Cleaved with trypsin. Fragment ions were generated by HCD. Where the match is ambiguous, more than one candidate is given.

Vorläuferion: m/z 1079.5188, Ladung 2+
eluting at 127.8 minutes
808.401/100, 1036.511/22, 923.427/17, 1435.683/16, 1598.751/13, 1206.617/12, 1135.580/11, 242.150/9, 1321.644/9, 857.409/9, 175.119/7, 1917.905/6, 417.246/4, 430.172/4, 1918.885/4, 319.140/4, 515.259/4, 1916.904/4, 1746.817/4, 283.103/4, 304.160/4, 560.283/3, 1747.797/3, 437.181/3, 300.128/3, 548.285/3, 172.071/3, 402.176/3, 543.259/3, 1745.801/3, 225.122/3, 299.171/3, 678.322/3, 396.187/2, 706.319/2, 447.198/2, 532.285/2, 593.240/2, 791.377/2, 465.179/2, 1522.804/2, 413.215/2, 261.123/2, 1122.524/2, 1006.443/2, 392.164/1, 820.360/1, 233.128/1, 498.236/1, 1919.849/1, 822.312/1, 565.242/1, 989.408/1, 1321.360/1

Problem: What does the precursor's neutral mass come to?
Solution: 2157.023 Da; that is (m/z − 1.00728) times 2.

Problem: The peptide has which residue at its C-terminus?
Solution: Arginine, R.

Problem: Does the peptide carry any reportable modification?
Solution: Modifications to report: none.

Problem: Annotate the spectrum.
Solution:
y1	175.119
y2	304.160
y3	417.246
y4	548.285
y6	808.401
y7	923.427
y8	1036.511
y9	1135.580
y10	1206.617
y11	1321.644
y12	1435.683
y13	1598.751
b2	242.150
b3	299.171
b4	413.215
b5	560.283
b10	1122.524
y6-NH3	791.377
b2-NH3	225.122
b4-NH3	396.187
b5-NH3	543.259
b6-NH3	706.319
b7-NH3	820.360
a5	532.285
internal GN	172.071
internal PY-CO	233.128
internal PY	261.123
internal QGN	300.128
internal GNF	319.140
internal PYM	392.164
internal QGNF	447.198

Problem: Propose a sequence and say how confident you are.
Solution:
1. LQGNFYNDAVIDPYMLER (99%)